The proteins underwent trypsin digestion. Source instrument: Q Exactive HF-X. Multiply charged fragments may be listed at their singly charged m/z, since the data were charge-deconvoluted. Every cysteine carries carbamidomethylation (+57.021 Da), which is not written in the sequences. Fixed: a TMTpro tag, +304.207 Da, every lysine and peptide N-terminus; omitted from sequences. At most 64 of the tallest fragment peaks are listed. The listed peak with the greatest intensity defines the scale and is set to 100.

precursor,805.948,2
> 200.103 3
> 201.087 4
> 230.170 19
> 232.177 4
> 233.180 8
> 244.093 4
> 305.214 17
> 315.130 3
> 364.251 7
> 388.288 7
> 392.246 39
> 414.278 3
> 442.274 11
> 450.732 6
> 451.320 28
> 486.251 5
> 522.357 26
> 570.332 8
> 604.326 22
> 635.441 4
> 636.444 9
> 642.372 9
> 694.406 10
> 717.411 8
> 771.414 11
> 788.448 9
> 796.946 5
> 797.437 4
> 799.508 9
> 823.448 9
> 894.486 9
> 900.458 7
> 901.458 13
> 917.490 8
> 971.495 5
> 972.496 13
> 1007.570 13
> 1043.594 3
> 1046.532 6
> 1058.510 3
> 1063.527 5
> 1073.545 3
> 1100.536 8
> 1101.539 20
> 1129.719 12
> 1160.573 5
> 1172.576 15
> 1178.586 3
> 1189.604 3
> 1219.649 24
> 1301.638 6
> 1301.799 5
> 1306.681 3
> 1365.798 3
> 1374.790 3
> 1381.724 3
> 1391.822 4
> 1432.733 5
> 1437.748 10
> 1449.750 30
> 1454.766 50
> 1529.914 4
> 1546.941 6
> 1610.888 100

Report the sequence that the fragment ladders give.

Precursor m/z = 805.948, charge = 2+, neutral mass = 1609.881 Da.

y ions in order from the C-terminus, measured from water plus a proton (19.018):
y1 451.320: +432.302 = K(+304.21)
y3 694.406: +243.086 = possibly D + Q, or E + N, or G + W
y4 823.448: +129.042 = E
y5 894.486: +71.038 = A
y6 1007.570: +113.084 = L/I
y8 1219.649: +212.079 = possibly D + P
The last y ion falls 391.24 short of MH+, which corresponds to S with the terminal +304.21

From the N-terminus, the b series, with one proton (1.007) as its origin:
b1 392.246: +391.239 = S with the terminal +304.21
b3 604.326: +212.080 = possibly D + P
b4 717.411: +113.085 = L/I
b5 788.448: +71.037 = A
b6 917.490: +129.042 = E
b7 1046.532: +129.042 = E
b8 1160.573: +114.041 = N
What remains between the final b ion and the whole peptide (MH+, less water)? 432.31 = K(+304.21)

Sequence with mass gaps: S[gap 212.080]LAEENK. Read L as L or I.

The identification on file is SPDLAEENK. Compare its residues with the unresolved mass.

212.080 = PD (calculated 212.080)
Whole peptide: calculated 1609.881 Da, measured 1609.881.

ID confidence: 99%
Ions assigned: 305.21 -> cleaved tag, 364.25 -> a1, 392.25 -> b1, 451.32 -> y1, 604.33 -> b3, 694.41 -> y3, 717.41 -> b4, 788.45 -> b5, 796.95 -> parent-H2O++, 797.44 -> parent-NH3++, 823.45 -> y4, 894.49 -> y5, 917.49 -> b6, 1007.57 -> y6, 1046.53 -> b7, 1160.57 -> b8, 1219.65 -> y8, 1610.89 -> parent